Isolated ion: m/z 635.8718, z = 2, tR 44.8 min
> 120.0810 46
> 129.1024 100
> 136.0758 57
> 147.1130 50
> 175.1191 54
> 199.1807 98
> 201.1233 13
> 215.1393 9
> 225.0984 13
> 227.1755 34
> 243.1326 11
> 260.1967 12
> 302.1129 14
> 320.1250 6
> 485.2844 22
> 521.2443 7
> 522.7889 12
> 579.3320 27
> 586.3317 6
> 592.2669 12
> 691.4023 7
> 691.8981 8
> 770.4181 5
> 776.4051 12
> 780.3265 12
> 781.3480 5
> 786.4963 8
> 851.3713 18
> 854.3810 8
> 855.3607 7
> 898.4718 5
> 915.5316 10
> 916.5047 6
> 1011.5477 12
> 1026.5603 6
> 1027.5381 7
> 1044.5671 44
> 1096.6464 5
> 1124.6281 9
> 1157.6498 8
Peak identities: [(129.1024, "y1-H2O"), (147.1130, "y1"), (199.1807, "a2"), (215.1393, "int(IE-CO)"), (227.1755, "b2"), (243.1326, "int(IE)"), (260.1967, "y2"), (522.7889, "y8^2+"), (579.3320, "y9^2+"), (915.5316, "y7"), (1011.5477, "b8"), (1026.5603, "y8-H2O"), (1027.5381, "y8-NH3"), (1044.5671, "y8"), (1124.6281, "b9"), (1157.6498, "y9")]
Suggested sequence: IIEELREQLK
Match confidence: 99%
Could also be: none found
Explained intensity: 56%; Cleavages seen: 5 of 9; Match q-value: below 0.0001; Observed mass: 1269.729 Da

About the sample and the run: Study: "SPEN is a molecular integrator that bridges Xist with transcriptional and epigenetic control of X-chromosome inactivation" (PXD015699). Species sampled: Mus musculus. Conditions of this sample: material: nuclear extract; extract: GFP-trap immunoprecipitate. Enzyme: trypsin. The spectra come from Q Exactive HF-X, and fragmentation was by HCD.